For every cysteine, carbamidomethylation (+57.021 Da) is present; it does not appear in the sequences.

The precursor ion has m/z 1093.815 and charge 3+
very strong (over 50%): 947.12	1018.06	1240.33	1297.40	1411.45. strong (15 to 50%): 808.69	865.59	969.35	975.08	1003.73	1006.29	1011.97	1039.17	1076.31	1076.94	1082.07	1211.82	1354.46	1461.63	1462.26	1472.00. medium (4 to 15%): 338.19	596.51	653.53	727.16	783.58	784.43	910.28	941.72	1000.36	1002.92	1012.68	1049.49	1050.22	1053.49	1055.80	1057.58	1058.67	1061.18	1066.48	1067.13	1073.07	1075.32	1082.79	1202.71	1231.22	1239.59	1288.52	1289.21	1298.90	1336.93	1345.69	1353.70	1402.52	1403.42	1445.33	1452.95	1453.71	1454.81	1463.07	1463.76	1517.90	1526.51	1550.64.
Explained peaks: 338.19 is y2; 910.28 is y7; 596.51 is y10++; 653.53 is y11++; 865.59 is y14++; 947.12 is y15++; 1003.73 is y16++; 1039.17 is y17++; 1211.82 is y20++; 1240.33 is y21++; 1297.40 is y22++; 1354.46 is y23++; 1411.45 is y24++; 1461.63 is y25++; 975.08 is y25+++; 1526.51 is y26++; 1018.06 is y26+++; 1055.80 is y27+++; 1550.64 is b14; 1472.00 is b26++; 1202.71 is y20-H2O++; 1231.22 is y21-H2O++; 784.43 is b7-NH3
Peptide: DIETNNNGPFTALYNYM(+15.99)NSGHVQTEDYR
Match confidence: 99%
PTMs: oxidation on M17 | Theoretical neutral mass: 3278.4211 Da | Explained intensity: 61% | Bond coverage: 16 of 27 | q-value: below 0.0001 | Neutral mass: 3278.423 Da

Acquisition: The specimen is from Verticillium longisporum. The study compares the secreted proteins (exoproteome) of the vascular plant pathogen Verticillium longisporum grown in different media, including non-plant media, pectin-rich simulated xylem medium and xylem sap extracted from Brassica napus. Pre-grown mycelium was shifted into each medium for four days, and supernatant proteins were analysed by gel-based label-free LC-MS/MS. Experimental condition: strain: Vl43; material: culture supernatant (exoproteome); medium: simulated xylem medium; time: 4 days in test medium after 4 days pre-culture. Enzyme used for proteolysis: trypsin. Spectra were recorded on LTQ Orbitrap Velos using CID fragmentation. Fragment tolerance: 0.5 m/z.